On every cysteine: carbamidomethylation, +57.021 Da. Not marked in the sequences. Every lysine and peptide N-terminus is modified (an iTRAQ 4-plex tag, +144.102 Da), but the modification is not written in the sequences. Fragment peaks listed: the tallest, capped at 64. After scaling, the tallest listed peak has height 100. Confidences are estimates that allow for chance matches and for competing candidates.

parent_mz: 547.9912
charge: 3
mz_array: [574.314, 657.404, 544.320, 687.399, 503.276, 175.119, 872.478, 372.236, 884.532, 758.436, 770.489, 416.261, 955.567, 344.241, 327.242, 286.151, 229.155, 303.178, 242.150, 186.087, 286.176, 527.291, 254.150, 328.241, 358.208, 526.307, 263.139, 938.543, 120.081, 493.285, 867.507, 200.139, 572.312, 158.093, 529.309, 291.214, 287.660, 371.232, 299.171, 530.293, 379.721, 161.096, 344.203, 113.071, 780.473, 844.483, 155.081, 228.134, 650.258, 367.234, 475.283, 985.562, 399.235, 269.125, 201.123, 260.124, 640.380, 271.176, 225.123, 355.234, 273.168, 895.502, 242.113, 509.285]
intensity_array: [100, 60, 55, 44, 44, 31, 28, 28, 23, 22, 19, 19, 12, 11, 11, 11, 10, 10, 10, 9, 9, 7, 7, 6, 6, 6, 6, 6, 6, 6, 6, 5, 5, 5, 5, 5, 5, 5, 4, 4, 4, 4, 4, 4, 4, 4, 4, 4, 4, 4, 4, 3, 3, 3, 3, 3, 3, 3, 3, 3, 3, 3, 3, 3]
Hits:
- AGVMALANLLQIQR [0.99]
Elemental formula: C69[13C]3H128N21[15N]O19S
Theoretical neutral mass: 1640.9518 Da
Error: -0.0 ppm
Matched intensity: 80%
Bond coverage: 12 of 13
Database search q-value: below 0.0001
From protein: RNA transcription, translation and transport factor protein (RTRAF, Q9CQE8)
Protein positions: 132-145
Organism: Mus musculus
Order not fixed by the main ion series: A1-G2
Marked peaks: 175.12 y1 | 303.18 y2 | 416.26 y3 | 544.32 y4 | 657.40 y5 | 770.49 y6 | 884.53 y7 | 955.57 y8 | 273.17 b2 | 372.24 b3 | 503.28 b4 | 574.31 b5 | 687.40 b6 | 758.44 b7 | 872.48 b8 | 985.56 b9 | 158.09 y1-NH3 | 286.15 y2-NH3 | 399.24 y3-NH3 | 526.31 y4-H2O | 527.29 y4-NH3 | 640.38 y5-NH3 | 867.51 y7-NH3 | 938.54 y8-NH3 | 344.24 a3 | 475.28 a4 | 844.48 a8 | 186.09 internal AN | 200.14 internal NL-CO | 228.13 internal NL | 242.15 internal LQ | 299.17 internal LAN | 355.23 internal LLQ

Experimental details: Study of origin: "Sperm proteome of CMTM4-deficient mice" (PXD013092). The sample is from Mus musculus. Sample details: material: sperm; itraq mix: Cmtm4 knockout and wild type. The digesting enzyme was trypsin. Note that the instrument was Q Exactive.